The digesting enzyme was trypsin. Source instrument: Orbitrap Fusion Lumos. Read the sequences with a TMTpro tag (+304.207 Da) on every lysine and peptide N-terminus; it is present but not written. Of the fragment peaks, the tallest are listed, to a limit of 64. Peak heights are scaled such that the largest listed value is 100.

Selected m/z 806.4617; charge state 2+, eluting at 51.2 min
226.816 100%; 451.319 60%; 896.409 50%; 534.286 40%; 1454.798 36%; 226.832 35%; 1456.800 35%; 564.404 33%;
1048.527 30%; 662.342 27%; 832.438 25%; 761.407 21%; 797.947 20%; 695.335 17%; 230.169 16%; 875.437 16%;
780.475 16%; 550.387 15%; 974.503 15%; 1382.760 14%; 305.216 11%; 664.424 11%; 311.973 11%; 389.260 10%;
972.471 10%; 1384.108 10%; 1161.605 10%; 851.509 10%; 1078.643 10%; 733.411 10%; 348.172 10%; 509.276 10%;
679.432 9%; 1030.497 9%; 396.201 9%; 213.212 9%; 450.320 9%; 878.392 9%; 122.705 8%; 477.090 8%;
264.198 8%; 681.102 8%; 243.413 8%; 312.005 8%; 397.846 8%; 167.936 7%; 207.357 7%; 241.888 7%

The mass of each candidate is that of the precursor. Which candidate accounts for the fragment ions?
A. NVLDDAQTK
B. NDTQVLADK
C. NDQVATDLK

C, sequence NDQVATDLK.

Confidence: 0.99
Marked peaks: [(305.216, "whole tag"), (451.319, "y1"), (534.286, "b2"), (564.404, "y2"), (662.342, "b3"), (679.432, "y3"), (733.411, "a4"), (761.407, "b4"), (780.475, "y4"), (797.947, "precursor-NH3++"), (832.438, "b5"), (851.509, "y5"), (1030.497, "b7-H2O"), (1048.527, "b7"), (1078.643, "y7"), (1161.605, "b8")]